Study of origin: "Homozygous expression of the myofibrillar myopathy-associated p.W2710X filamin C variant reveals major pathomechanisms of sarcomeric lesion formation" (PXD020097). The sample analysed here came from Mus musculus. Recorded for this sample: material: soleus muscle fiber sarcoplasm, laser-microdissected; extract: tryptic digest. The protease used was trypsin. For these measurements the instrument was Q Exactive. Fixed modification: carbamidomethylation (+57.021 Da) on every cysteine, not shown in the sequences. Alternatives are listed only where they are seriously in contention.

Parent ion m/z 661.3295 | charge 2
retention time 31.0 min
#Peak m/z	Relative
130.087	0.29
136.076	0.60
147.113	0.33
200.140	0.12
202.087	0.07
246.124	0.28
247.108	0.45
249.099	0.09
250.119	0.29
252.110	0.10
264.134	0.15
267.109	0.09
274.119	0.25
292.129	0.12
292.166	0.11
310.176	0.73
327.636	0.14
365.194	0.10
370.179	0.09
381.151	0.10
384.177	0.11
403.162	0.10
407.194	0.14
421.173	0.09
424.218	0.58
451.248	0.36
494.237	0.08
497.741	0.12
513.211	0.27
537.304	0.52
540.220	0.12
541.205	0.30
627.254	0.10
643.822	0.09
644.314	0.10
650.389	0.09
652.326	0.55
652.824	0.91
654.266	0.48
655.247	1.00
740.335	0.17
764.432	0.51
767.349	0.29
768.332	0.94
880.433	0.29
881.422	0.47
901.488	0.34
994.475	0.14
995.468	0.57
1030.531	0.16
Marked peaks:
  130.087 y1-NH3
  136.076 immonium Y
  147.113 y1
  249.099 int(EH-H2O)
  252.110 int(HN)
  264.134 a2
  267.109 int(EH)
  274.119 b2-H2O
  292.129 b2
  292.166 y2-H2O
  310.176 y2
  327.636 b5-H2O 2+
  365.194 int(HNI)
  381.151 int(EHN)
  384.177 b6-H2O 2+
  403.162 b3-H2O
  407.194 y3-NH3
  421.173 b3
  424.218 y3
  451.248 y7 2+
  494.237 int(EHNI)
  497.741 b8-H2O 2+
  537.304 y4
  540.220 b4-H2O
  541.205 b4-NH3
  650.389 y5
  652.326 parent-H2O 2+
  652.824 parent-NH3 2+
  654.266 b5-H2O
  655.247 b5-NH3
  764.432 y6
  767.349 b6-H2O
  768.332 b6-NH3
  880.433 b7-H2O
  881.422 b7-NH3
  901.488 y7
  994.475 b8-H2O
  1030.531 y8
ID: QYEHNIINYK
Match confidence: confident
Formula: C60H88N16O18 | Theoretical neutral mass: 1320.6463 Da | Precursor error: -1.4 ppm | Share of listed intensity explained: 82% | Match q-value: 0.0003 | Taxon: Mus musculus | Precursor neutral mass: 1320.644 Da | Order not shown by the fragments: Q1-Y2